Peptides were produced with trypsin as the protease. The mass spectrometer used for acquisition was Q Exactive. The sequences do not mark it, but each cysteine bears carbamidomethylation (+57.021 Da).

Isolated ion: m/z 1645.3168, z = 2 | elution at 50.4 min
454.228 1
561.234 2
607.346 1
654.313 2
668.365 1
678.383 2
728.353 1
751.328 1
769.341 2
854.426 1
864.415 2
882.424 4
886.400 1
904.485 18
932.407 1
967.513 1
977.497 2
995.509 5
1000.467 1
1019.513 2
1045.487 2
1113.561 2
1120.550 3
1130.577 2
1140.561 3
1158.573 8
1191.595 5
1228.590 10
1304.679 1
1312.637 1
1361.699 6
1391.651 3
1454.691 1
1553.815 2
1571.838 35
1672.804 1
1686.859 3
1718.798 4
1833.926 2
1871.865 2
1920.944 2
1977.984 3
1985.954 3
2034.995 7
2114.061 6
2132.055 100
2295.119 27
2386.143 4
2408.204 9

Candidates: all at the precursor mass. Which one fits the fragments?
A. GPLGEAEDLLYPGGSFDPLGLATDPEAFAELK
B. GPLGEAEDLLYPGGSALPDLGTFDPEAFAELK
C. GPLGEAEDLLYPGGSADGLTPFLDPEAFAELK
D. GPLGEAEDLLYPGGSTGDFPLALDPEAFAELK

A; GPLGEAEDLLYPGGSFDPLGLATDPEAFAELK. Compare the matched b and y ions: 27 for A, 19 for B, 19 for C and 19 for D.

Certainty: 99%
Marked peaks: 454.228 (b5), 561.234 (internal-PGGSFD), 607.346 (y5), 654.313 (b7), 678.383 (y6), 751.328 (b8-H2O), 769.341 (b8), 854.426 (a9), 864.415 (b9-H2O), 882.424 (b9), 904.485 (y8), 967.513 (a10), 977.497 (b10-H2O), 995.509 (b10), 1019.513 (y9), 1120.550 (y10), 1130.577 (a11), 1140.561 (b11-H2O), 1158.573 (b11), 1191.595 (y11), 1304.679 (y12), 1312.637 (b13), 1361.699 (y13), 1553.815 (y15-H2O), 1571.838 (y15), 1686.859 (y16), 1718.798 (b17), 1833.926 (y17), 1920.944 (y18), 1977.984 (y19), 1985.954 (b20), 2034.995 (y20), 2114.061 (y21-H2O), 2132.055 (y21), 2295.119 (y22), 2386.143 (b24), 2408.204 (y23)